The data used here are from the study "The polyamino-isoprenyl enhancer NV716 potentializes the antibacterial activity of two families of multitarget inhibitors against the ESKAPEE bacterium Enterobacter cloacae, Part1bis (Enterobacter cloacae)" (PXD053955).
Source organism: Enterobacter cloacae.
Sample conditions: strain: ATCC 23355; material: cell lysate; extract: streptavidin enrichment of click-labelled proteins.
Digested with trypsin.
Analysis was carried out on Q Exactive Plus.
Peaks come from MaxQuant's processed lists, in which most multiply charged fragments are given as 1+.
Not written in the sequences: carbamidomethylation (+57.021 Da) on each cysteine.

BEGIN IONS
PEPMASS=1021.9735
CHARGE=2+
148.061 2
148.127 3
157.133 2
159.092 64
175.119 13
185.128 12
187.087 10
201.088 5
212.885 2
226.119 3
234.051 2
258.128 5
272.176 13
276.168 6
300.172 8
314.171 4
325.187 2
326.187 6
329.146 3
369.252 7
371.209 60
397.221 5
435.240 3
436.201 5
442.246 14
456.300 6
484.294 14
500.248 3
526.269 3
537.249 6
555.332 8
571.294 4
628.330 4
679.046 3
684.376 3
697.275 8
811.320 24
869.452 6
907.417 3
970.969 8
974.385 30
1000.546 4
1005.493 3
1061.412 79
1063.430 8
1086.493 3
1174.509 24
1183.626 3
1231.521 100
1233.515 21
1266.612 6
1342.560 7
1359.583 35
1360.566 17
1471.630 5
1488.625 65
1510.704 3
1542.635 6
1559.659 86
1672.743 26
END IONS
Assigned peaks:
175.119 y1 +R
276.168 y2 +T
436.201 y3 +C
537.249 y4 +T
697.275 y5 +C
811.320 y6 +N
974.385 y7 +Y
1061.412 y8 +S
1174.509 y9 +L
1231.521 y10 +G
1359.583 y11 +Q
1488.625 y12 +E
1559.659 y13 +A
1672.743 y14 +L
185.128 b2 +LA
371.209 b3 +W
484.294 b4 +L
555.332 b5 +A
684.376 b6 +E
869.452 b8 +QG
1342.560 y11-NH3
1542.635 y13-NH3
157.133 a2
456.300 a4
201.088 internal AE
272.176 internal WL-CO
300.172 internal WL
314.171 internal LAE
329.146 internal AEQ
442.246 internal AWLA
159.092 immonium W
Matches:
- LAWLAEQGLSYNCTCTR (0.99)
Modifications: only the fixed ones
Chemical formula: C87H135N25O28S2
Monoisotopic mass: 2041.9350 Da
Intensity explained: 83%
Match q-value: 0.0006
Observed mass: 2041.932 Da
Stretches of unproven order: L1-A2